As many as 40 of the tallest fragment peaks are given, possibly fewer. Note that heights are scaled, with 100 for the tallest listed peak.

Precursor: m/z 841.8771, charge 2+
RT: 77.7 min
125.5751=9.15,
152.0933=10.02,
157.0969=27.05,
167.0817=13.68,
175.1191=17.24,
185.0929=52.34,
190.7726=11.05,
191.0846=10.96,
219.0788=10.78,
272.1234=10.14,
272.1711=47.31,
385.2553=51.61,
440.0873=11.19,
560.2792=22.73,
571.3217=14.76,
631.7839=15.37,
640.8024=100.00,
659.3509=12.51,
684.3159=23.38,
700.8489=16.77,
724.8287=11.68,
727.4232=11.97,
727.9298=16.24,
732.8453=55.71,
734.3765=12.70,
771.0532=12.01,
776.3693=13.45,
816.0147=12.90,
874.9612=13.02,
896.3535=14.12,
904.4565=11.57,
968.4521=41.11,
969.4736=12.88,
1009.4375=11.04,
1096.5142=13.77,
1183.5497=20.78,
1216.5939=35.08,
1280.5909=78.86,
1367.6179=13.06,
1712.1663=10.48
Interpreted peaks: 175.1191: y1; 272.1711: y2; 385.2553: y3; 571.3217: y5; 734.3765: y6; 968.4521: y8; 1096.5142: y9; 1183.5497: y10; 1280.5909: y11; 640.8024: y11^2+; 1367.6179: y12; 684.3159: y12^2+; 732.8453: y13^2+; 776.3693: y14^2+; 219.0788: b2; 904.4565: y8-CH4SO; 1216.5939: y11-CH4SO; 631.7839: y11-H2O^2+; 700.8489: y13-CH4SO^2+; 191.0846: a2; 157.0969: int SP-CO; 167.0817: int SP-H2O; 185.0929: int SP; 272.1234: int SPS
Candidates:
- MSPSPSQSM[Oxidation]YADIPR [almost certain, 99%]
Modifications: oxidation on M9
Error: -2.6 ppm
Explained intensity: 78%
Bonds covered: 12 of 14
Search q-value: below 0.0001
Neutral mass: 1681.740 Da
Order not shown by the fragments: S8-M9, A11-D12

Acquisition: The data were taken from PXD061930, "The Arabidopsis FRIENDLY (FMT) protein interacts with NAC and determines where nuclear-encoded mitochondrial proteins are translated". Sample origin: Arabidopsis thaliana. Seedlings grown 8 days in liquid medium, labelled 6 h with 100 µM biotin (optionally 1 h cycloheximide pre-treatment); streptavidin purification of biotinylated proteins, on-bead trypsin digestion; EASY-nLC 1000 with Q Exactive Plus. Recorded for this sample: material: seedlings; time: 8 days growth, 6 h biotin labelling; medium: liquid medium; extract: streptavidin-purified biotinylated proteins, on-bead trypsin digest. Protease for the digest: trypsin. The mass spectrometer was Q Exactive Plus.